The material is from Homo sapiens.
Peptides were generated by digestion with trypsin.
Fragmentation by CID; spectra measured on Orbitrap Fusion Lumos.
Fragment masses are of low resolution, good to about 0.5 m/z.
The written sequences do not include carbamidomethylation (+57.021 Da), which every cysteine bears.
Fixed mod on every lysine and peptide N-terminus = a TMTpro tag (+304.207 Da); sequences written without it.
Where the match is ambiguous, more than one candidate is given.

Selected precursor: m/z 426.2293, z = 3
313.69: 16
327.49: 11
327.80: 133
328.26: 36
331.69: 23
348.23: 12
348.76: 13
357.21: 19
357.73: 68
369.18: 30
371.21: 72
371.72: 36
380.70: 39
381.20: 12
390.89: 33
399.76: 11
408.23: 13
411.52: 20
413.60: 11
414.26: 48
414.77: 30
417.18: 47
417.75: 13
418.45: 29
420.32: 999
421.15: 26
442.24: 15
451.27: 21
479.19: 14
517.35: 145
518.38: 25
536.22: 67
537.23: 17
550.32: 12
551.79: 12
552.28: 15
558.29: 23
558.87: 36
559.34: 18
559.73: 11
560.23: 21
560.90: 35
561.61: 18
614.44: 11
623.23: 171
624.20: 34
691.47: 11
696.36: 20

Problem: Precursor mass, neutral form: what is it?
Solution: Applying (m/z − 1.00728) × 3 yields 1275.666 Da.

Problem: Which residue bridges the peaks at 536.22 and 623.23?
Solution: The gap comes to 87.01. The residue that fits is serine (S), residue mass 87.03.

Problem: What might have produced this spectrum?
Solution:
1. LVHSGSGCR [0.99]

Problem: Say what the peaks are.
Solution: 327.80 b(3)^2, 380.70 y(7)^2, 420.32 prec-H2O^3, 517.35 b(2), 518.38 b(2) isotope, 536.22 y(5), 537.23 y(5) isotope, 623.23 y(6), 624.20 y(6) isotope

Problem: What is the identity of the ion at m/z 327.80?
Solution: m/z 327.80 is b(3)^2: the first 3 residues (LVH), charge 2+.

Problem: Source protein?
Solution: Beta-2-syntrophin (SNTB2, Q13425), residues 384 to 392.

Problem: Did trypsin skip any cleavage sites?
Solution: No site was missed.